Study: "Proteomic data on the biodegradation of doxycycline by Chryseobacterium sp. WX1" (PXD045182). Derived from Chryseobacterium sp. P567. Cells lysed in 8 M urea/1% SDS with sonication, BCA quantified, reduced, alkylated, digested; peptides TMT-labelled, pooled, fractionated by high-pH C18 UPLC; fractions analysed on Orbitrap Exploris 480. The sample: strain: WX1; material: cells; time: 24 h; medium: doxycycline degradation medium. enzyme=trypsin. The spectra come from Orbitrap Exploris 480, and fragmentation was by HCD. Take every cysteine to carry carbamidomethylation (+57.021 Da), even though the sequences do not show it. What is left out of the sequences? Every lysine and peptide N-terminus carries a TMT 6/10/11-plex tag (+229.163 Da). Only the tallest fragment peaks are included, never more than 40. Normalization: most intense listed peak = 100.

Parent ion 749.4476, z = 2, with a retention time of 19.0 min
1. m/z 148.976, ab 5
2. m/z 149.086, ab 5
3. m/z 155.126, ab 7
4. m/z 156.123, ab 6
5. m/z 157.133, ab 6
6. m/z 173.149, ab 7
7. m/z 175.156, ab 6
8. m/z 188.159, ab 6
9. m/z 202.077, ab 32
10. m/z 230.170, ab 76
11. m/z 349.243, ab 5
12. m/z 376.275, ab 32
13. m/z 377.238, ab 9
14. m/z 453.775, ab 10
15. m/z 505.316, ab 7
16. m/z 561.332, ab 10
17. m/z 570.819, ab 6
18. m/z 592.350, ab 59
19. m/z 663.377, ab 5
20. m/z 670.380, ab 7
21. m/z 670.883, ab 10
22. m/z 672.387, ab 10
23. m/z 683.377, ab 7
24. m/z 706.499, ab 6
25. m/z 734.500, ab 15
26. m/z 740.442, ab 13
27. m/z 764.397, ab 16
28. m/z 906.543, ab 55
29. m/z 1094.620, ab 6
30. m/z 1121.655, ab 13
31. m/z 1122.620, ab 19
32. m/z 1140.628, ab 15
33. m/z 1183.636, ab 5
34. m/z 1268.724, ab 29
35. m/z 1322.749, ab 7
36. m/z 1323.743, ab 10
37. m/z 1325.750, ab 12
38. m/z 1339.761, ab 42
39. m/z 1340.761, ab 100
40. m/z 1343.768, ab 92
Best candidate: FKGDSEK (prob. 98%)
Elemental formula: C59[13C]12H115N12[15N]3O19 | Calculated mass: 1496.8807 Da | Mass error: -0.1 ppm | Share of listed intensity explained: 45% | Cleavages seen: 5 of 6 | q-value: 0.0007 | Residues the ladder does not order: G3-D4
Matched peaks:
m/z 230.17: cleaved tag
m/z 592.35: y3
m/z 906.54: b4
m/z 376.28: y1
m/z 1122.62: b6
m/z 764.40: y5
m/z 734.50: b2
m/z 740.44: p-18(2+)
m/z 1121.66: y6
m/z 453.78: b4(2+)
m/z 561.33: y6(2+)
m/z 377.24: b1
m/z 505.32: y2
m/z 706.50: a2
m/z 1094.62: a6
m/z 349.24: a1